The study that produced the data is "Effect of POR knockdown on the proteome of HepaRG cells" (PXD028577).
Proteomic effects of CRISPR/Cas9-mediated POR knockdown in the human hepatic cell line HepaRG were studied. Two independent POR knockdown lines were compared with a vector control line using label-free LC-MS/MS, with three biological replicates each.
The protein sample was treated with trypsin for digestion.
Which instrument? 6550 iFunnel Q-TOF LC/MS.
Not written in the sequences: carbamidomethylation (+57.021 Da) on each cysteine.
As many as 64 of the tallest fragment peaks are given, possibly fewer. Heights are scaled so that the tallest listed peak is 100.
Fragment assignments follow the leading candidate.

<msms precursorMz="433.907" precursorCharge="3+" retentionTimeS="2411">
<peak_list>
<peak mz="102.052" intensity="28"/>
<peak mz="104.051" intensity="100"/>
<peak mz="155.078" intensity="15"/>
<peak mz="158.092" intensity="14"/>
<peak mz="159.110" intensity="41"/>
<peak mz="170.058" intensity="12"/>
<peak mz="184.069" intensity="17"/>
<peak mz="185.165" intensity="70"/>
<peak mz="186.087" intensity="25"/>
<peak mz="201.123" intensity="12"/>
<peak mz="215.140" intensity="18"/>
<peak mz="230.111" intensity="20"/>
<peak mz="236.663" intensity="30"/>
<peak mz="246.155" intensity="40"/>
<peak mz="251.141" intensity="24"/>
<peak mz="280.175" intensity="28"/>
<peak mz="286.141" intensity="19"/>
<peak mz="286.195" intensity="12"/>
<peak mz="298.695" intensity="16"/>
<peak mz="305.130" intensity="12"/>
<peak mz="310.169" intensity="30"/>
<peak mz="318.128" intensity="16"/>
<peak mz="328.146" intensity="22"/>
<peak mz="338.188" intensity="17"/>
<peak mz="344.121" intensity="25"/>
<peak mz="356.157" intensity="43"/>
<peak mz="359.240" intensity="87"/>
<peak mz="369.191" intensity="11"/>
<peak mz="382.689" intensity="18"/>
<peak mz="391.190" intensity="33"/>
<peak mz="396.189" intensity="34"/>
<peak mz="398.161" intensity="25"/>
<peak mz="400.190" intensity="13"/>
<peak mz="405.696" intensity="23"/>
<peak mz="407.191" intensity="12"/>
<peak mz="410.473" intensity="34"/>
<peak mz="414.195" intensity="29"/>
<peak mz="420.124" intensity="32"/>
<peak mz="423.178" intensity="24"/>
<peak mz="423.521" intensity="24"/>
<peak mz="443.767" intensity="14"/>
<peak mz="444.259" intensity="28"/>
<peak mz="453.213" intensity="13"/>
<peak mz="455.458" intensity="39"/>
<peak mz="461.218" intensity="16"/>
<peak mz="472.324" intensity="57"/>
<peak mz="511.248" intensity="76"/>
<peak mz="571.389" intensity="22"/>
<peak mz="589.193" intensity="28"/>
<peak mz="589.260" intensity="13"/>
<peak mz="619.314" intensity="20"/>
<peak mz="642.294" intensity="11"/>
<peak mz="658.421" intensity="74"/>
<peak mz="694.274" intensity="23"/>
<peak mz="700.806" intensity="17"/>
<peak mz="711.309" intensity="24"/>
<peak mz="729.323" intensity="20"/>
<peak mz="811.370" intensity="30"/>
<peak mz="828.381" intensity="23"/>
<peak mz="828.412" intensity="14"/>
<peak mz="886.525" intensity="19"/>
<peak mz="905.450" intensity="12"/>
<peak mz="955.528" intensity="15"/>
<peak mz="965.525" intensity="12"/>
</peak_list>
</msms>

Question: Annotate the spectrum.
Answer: [(246.155, "y2 +AR"), (359.240, "y3 +L"), (472.324, "y4 +L"), (236.663, "y4^2"), (571.389, "y5 +V"), (286.195, "y5^2"), (658.421, "y6 +S"), (886.525, "y8 +PM"), (443.767, "y8^2"), (186.087, "b2 +NA"), (414.195, "b4 +LD"), (511.248, "b5 +P"), (642.294, "b6 +M"), (729.323, "b7 +S"), (828.381, "b8 +V"), (396.189, "b4-H2O"), (711.309, "b7-H2O"), (811.370, "b8-NH3"), (158.092, "a2"), (104.051, "Imm-M")]

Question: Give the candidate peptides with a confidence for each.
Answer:
- NALDPMSVLLAR (99%)

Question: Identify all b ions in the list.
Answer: b2, b4, b5, b6, b7 and b8.

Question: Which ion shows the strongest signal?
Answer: m/z 104.051 represents Imm-M, namely the immonium ion of methionine.